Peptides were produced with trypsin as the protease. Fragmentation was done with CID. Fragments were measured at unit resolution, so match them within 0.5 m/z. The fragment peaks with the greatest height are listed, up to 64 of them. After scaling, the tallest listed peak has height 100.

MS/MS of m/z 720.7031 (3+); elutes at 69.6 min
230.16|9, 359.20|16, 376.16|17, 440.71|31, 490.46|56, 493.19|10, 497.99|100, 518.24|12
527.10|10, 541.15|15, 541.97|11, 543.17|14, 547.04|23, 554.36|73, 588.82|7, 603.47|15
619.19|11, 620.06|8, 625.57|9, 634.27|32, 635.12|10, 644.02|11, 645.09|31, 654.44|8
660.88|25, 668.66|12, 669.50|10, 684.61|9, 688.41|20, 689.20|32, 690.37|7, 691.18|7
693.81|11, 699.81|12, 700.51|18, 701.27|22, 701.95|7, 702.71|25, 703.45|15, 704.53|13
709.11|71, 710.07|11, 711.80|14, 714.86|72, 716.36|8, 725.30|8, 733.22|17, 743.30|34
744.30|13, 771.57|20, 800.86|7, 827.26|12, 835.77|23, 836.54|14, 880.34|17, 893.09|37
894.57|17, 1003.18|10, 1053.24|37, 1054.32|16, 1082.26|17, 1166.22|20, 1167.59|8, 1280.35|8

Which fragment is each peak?
376.16  y1
490.46  y2
619.19  y3
733.22  y4
1053.24  y6
527.10  y6^2
1166.22  y7
1280.35  y8
709.11  y9^2
543.17  b3
743.30  b5
880.34  b6
440.71  b6^2
497.99  b7^2
554.36  b8^2
634.27  b9^2
771.57  b11^2
835.77  b12^2
716.36  y4-NH3
725.30  b5-H2O
893.09  y5 or b13^2
744.30  b5 isotope
1054.32  y6 isotope

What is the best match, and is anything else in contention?
[TMT6plex]-AIETVHNLC[Carbamidomethyl]C[Carbamidomethyl]NENK[TMT6plex] (near certain, 99%)

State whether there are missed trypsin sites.
No missed sites.

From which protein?
Negative elongation factor D (Nelfcd, Q922L6, Mus musculus), residues 390 to 403.

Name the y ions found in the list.
y1, y2, y3, y4, y6, y7, y8 and y9.

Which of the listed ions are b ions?
b3, b5, b6, b7, b8, b9, b11 and b12.